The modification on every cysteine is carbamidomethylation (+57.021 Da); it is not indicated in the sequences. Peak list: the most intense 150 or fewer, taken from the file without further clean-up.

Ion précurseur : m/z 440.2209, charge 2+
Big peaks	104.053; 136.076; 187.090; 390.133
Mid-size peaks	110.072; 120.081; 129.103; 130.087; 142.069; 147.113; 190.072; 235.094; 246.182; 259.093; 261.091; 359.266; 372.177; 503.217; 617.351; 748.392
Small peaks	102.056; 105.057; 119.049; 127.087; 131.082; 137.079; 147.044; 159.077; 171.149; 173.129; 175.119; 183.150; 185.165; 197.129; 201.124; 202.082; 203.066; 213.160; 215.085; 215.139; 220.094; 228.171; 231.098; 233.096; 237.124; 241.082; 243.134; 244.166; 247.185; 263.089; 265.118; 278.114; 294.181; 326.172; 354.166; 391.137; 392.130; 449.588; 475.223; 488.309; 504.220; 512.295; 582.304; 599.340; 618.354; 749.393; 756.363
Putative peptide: MMEEIVK (very strong, 99%)
Modified residues: none
Chemical formula: C37H66N8O12S2
Error: +3.5 ppm
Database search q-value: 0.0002
Protein match: Fibrinogen gamma chain (FGG, F6W2Y1)
Stretches of unproven order: none
Peak annotations:
ion	m/z
imm. M	104.05
internal MEE	390.13
y1+	147.11
y1-H2O+	129.10
y2+	246.18
y1-NH3+	130.09
a2+	235.09
y5+	617.35
y6+	748.39
internal EEI	372.18
internal MEEI	503.22
y3+	359.27
imm. E	102.06
y4+	488.31
internal EEI-H2O	354.17
internal MEE isotope	391.14
y6+ isotope	749.39
b2+	263.09
y5+ isotope	618.35
y5-H2O+	599.34
b3+	392.13
imm. M isotope	105.06
internal MEEI isotope	504.22
y2+ isotope	247.19
y2-H2O+	228.17

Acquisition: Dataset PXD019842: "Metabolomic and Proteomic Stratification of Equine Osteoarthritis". Taxonomy: Equus caballus. Digestion of the proteins employed trypsin. Mass spectrometer used: Q Exactive.